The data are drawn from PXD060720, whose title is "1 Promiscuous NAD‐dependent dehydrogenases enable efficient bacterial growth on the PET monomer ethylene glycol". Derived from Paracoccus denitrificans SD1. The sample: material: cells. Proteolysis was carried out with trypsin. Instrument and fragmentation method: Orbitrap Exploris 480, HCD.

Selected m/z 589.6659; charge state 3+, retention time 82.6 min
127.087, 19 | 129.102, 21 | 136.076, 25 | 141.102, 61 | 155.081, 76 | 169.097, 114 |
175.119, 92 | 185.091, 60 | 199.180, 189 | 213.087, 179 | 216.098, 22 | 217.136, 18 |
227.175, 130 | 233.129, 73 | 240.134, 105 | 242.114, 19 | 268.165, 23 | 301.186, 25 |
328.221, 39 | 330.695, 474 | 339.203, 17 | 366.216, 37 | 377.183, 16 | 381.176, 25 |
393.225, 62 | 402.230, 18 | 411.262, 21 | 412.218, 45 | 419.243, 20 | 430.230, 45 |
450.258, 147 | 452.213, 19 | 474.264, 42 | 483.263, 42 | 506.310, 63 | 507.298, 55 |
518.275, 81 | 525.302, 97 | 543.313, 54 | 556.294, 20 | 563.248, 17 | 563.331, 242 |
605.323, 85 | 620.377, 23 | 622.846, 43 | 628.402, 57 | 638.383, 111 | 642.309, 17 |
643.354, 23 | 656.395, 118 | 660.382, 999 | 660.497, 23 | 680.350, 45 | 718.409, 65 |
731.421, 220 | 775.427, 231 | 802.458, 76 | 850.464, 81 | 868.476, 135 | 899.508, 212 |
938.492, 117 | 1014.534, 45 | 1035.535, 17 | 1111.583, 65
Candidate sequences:
1) LLTTGGLPDPAAPGLAFR: firm
PTMs: none
Chemical formula: C81H131N21O23
Calculated monoisotopic mass: 1765.9727 Da
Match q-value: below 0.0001
Source protein: Bifunctional purine biosynthesis protein PurH (purH, A1B5K8)
Annotated peaks: internal-PG-CO (127.087) | internal-PA-CO (141.102) | internal-PG (155.081) | internal-PA (169.097) | y1 (175.119) | internal-PD-CO (185.091) | a2 (199.180) | internal-PD (213.087) | internal-TGG (216.098) | b2 (227.175) | internal-PAA (240.134) | internal-GLP (268.165) | b3 (328.221) | y6 2+ (330.695) | internal-APGL (339.203) | y7 2+ (366.216) | internal-PDPA (381.176) | y3 (393.225) | b4-H2O (411.262) | y9 2+ (450.258) | internal-PDPAA (452.213) | y4 (506.310) | b6-H2O (525.302) | b6 (543.313) | y11 2+ (556.294) | y5 (563.331) | a7 (628.402) | b7-H2O (638.383) | y6-NH3 (643.354) | b7 (656.395) | y6 (660.382) | y7 (731.421) | y8 (802.458) | b9-H2O (850.464) | b9 (868.476) | y9 (899.508) | y10 (1014.534) | y11 (1111.583)